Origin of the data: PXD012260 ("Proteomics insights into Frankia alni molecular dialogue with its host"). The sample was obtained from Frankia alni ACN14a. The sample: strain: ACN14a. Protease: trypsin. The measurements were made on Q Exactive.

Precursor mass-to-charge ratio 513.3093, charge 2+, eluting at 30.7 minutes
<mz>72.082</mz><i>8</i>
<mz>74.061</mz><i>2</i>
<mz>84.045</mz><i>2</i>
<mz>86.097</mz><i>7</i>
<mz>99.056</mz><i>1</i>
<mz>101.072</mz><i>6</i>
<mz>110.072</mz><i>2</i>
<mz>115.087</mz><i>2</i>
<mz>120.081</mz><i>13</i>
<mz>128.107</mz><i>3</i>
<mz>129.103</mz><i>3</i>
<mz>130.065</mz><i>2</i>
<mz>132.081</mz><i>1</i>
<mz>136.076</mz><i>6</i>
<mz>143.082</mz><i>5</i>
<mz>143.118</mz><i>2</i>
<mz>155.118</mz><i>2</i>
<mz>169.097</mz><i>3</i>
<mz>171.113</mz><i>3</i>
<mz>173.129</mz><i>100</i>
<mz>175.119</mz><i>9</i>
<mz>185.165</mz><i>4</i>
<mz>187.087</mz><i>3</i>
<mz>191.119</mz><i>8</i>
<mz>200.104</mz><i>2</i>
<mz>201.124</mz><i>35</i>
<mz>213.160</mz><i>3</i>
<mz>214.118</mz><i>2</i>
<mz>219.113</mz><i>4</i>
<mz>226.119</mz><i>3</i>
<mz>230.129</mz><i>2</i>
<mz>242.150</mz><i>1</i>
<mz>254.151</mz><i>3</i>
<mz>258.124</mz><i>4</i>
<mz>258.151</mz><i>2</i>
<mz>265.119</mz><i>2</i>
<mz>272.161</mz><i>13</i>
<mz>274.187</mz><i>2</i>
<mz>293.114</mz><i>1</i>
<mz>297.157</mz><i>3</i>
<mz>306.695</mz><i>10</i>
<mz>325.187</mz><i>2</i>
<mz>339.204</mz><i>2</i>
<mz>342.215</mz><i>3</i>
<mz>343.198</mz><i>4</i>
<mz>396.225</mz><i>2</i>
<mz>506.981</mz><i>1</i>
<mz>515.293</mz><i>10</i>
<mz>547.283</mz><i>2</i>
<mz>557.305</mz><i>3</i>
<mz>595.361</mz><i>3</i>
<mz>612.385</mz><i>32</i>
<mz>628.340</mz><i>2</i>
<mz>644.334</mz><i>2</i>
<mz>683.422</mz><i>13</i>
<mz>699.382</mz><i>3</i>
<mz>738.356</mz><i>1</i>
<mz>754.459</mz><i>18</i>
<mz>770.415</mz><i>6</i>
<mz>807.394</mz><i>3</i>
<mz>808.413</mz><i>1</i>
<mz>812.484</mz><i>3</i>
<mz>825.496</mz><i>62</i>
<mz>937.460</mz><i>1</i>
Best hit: TVAAAPQLVR
Chance of being right: 99%
Mods: none
Elemental formula: C45H80N14O13
Precursor error: +1.1 ppm
Matched intensity: 79%
Bond coverage: 6 of 9
From protein: BD-FAE-like domain-containing protein (FRAAL4242, Q0RHY9)
Residues: 258-267
Residues whose order the peaks leave open: T1-V2, P6-L8
Matched peaks: 72.082 (imm(V)) | 74.061 (a1) | 84.045 (imm(Q-NH3)) | 86.097 (imm(L/I)) | 101.072 (imm(Q)) | 115.087 (internal AA-CO) | 143.082 (internal AA) | 143.118 (internal VA-CO) | 169.097 (internal AP) | 171.113 (internal VA) | 173.129 (a2) | 175.119 (y1) | 185.165 (internal LV-CO) | 201.124 (b2) | 213.160 (internal LV) | 214.118 (internal AAA) | 226.119 (internal PQ) | 242.150 (internal QL) | 254.151 (b3-H2O) | 272.161 (b3) | 274.187 (y2) | 297.157 (internal APQ) | 306.695 (y5++) | 325.187 (b4-H2O) | 339.204 (internal PQL) | 342.215 (y6++) | 343.198 (b4) | 396.225 (b5-H2O) | 595.361 (y5-NH3) | 612.385 (y5) | 683.422 (y6) | 754.459 (y7) | 825.496 (y8)
Probably mixed in: AWAAAGVEPR/2 at m/z 514.27, with 258.124 (b2) | 557.305 (y5) | 628.340 (y6) | 699.382 (y7) | 770.415 (y8)